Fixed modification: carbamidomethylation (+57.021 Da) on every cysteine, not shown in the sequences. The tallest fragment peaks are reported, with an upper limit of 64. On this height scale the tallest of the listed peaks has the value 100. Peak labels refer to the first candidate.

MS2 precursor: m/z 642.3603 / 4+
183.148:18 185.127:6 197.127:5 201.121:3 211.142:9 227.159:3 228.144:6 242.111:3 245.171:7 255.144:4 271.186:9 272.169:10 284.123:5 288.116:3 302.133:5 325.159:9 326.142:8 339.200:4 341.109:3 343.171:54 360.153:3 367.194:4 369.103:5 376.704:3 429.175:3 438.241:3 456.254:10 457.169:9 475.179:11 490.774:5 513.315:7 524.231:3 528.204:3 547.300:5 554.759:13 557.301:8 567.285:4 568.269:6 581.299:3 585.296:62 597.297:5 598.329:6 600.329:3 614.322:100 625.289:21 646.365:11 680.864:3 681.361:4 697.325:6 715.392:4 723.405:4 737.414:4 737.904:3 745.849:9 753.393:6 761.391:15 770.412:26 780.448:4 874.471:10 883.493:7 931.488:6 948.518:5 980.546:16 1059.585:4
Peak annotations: 255.14 (y2-NH3) | 272.17 (y2) | 284.12 (TEA-H2O internal) | 302.13 (TEA internal) | 339.20 (PIQ internal) | 376.70 (y6-H2O^2) | 490.77 (y8^2) | 513.32 (y4) | 547.30 (b4) | 646.37 (b5) | 680.86 (b12^2) | 681.36 (b12^2 M+1) | 737.41 (b13^2) | 753.39 (y6-NH3) | 761.39 (b6) | 770.41 (y6) | 874.47 (b7) | 883.49 (y7) | 931.49 (b8) | 980.55 (y8) | 1059.59 (b9)
Potential peptides:
1. RNYLVDLGKTEAILPIQEQIPR (confidence 0.99)
Precursor mass error: -6.1 ppm; Matched intensity: 25%; Cleavages seen: 13 of 21; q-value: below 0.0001; Protein: Transcription termination/antitermination protein NusA (nusA, A0A0K2GIS2); Location: 148-169; Organism: Nitrospira moscoviensis; Order not fixed by the main ion series: R1-L4, T10-A12, Q17-E18, Q19-I20, P21-R22

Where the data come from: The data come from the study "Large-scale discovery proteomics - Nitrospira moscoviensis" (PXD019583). The origin of the sample is Nitrospira moscoviensis. Conditions of this sample: run type: fraction series; strain: M-1; genome: NZ_CP011801.1; material: cells; medium: NOB mineral salts medium with nitrite; setting: membrane bioreactor, steady state; extract: soluble protein fraction, high pH reversed-phase fractionated; fraction: high pH fraction 6. Enzyme: trypsin. The instrument in this experiment was Q Exactive.